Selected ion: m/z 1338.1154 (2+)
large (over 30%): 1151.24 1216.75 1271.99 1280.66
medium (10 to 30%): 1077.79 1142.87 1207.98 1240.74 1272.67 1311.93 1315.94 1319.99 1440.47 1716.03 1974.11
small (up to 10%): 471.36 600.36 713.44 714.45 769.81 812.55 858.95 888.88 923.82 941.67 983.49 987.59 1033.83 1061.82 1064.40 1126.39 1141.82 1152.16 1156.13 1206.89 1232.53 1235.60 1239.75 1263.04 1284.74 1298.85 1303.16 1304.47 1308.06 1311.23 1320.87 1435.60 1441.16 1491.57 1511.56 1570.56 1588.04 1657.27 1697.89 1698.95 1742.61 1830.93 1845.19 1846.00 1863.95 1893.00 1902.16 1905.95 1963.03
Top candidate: DQMPTEEEQFEAYK[Label:13C(6)15N(2)]EVLEAMGGK[Label:13C(6)15N(2)]
Confidence in the match: very strong
Mods: a heavy SILAC label on K14 and a heavy SILAC label on K23
Molecular formula: C102[13C]12H175N23[15N]4O42S2
Monoisotopic mass: 2674.2113 Da
Intensity explained: 63%
Bond coverage: 16 of 22
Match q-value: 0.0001
Source protein: Phosphoenolpyruvate-protein phosphotransferase (ptsI, P51183)
Species: Staphylococcus aureus
Precursor neutral mass: 2674.216 Da
Residues the ladder does not order: P4-E6, A19-K23
Fragment assignments: y5 = 471.36, y6 = 600.36, y7 = 713.44, y8 = 812.55, y9 = 941.67, y10 = 1077.79, y11 = 1240.74, y12 = 1311.93, y13 = 1441.16, y14 = 1588.04, y15 = 1716.03, y16 = 1845.19, y17 = 1974.11, y17^2 = 987.59, y20^2 = 1151.24, y21^2 = 1216.75, y22^2 = 1280.66, b10 = 1235.60, b12 = 1435.60, b15 = 1863.95, b16 = 1963.03, y15-18 = 1697.89, y21-18^2 = 1207.98, y22-18^2 = 1271.99

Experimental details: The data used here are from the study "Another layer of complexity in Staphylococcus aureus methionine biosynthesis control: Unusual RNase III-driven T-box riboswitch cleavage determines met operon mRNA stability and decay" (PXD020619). Organism of origin: Staphylococcus aureus subsp. aureus str. Newman. Enzymatic digestion was performed using trypsin. Fragmented using CID. Fragments were measured at unit resolution, so match them within 0.5 m/z.